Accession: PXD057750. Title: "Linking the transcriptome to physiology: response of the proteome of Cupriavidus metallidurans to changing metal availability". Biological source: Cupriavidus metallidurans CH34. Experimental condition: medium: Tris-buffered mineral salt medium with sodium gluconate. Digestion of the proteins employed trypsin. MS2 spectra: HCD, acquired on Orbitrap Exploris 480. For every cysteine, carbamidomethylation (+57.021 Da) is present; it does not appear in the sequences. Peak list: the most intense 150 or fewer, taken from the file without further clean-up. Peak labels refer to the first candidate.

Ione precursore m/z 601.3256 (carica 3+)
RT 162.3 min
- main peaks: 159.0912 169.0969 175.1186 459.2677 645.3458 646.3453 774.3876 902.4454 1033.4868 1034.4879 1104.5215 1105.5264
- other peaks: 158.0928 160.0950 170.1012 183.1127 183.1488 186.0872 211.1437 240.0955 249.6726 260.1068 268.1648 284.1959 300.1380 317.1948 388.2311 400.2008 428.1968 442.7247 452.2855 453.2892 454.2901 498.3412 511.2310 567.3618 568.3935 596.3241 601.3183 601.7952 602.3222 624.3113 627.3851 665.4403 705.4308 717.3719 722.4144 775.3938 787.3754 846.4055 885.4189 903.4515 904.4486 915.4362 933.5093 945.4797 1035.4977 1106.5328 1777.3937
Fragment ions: 175.1186 is y1; 498.3412 is y4; 249.6726 is y4(2+); 627.3851 is y5; 511.2310 is b4; 624.3113 is b5; 787.3754 is b6; 915.4362 is b7; 158.0928 is y1-NH3; 183.1127 is a2
Sequence: [Gln->pyro-Glu]-QVYHLYQFIEPLLR
Chance of being right: 0.90
Calculated mass: 1800.9563 Da
Mass error: -0.7 ppm